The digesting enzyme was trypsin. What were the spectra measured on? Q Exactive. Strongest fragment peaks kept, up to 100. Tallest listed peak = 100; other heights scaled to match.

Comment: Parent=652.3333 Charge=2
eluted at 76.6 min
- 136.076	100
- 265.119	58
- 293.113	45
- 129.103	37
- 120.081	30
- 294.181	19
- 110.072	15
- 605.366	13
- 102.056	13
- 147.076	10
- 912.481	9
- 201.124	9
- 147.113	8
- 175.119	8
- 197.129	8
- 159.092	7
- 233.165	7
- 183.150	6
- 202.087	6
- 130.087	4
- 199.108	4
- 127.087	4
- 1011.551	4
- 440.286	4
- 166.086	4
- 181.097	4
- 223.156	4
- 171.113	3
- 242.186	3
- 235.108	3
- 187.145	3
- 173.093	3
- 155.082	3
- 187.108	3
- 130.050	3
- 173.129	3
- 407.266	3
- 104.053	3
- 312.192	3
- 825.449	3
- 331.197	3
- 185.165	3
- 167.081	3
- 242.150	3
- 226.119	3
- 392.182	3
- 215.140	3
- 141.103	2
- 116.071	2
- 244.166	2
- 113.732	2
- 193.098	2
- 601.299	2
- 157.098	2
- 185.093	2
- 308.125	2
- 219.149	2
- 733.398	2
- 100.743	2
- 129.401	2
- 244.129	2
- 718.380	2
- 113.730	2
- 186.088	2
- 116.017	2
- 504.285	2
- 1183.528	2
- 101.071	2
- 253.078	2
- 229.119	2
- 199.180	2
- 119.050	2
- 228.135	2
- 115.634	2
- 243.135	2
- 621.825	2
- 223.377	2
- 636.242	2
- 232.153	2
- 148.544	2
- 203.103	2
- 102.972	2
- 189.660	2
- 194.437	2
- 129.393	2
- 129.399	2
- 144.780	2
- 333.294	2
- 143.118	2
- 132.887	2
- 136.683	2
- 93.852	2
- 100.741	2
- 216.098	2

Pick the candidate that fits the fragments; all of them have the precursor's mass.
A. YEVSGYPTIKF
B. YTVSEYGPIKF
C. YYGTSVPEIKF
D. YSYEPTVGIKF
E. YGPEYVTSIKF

A
Counting the matched b and y ions gives 9 for A, 4 for B, 3 for C, 3 for D and 3 for E.

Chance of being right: 0.99
Peak assignments: 166.086 is y1 +F, 294.181 is y2 +K, 407.266 is y3 +I, 605.366 is y5 +PT, 825.449 is y7 +GY, 912.481 is y8 +S, 1011.551 is y9 +V, 293.113 is b2 +YE, 392.182 is b3 +V, 265.119 is a2, 171.113 is int(PT-CO), 181.097 is int(PT-H2O), 187.108 is int(VS), 187.145 is int(TI-CO), 197.129 is int(TI-H2O), 199.108 is int(PT), 201.124 is int(EV-CO), 215.140 is int(TI), 226.119 is int(VSG-H2O), 229.119 is int(EV), 242.186 is int(IK), 244.129 is int(VSG), 308.125 is int(SGY), 312.192 is int(PTI), 440.286 is int(PTIK), 102.056 is immonium E, 120.081 is immonium F, 136.076 is immonium Y